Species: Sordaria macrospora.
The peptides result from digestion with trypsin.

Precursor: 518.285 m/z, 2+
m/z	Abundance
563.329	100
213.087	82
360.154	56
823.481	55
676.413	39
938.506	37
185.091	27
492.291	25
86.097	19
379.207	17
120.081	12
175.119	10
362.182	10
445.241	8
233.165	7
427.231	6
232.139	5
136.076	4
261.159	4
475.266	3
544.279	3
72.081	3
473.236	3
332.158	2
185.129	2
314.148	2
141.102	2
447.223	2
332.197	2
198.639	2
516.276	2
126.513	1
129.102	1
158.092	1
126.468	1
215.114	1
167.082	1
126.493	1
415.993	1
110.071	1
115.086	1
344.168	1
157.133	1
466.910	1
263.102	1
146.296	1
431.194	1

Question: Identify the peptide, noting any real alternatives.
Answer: {"PDFIAIFGR": 0.99}

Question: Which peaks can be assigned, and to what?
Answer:
- y1+, 175.119
- y2+, 232.139
- y3+, 379.207
- y4+, 492.291
- y5+, 563.329
- y6+, 676.413
- y7+, 823.481
- y8+, 938.506
- b2+, 213.087
- b3+, 360.154
- b4+, 473.236
- b5+, 544.279
- y1-NH3+, 158.092
- y2-NH3+, 215.114
- y3-NH3+, 362.182
- y4-NH3+, 475.266
- a2+, 185.091
- a3+, 332.158
- a4+, 445.241
- a5+, 516.276
- int(IA-CO), 157.133
- int(IA), 185.129
- int(FI-CO), 233.165
- int(FI), 261.159
- int(DF), 263.102
- int(FIA), 332.197
- int(DFIA), 447.223
- immonium L/I, 86.097
- immonium F, 120.081

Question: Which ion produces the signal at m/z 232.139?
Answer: The ion observed at m/z 232.139 is y2+. It represents the last 2 residues (GR), charge 1+.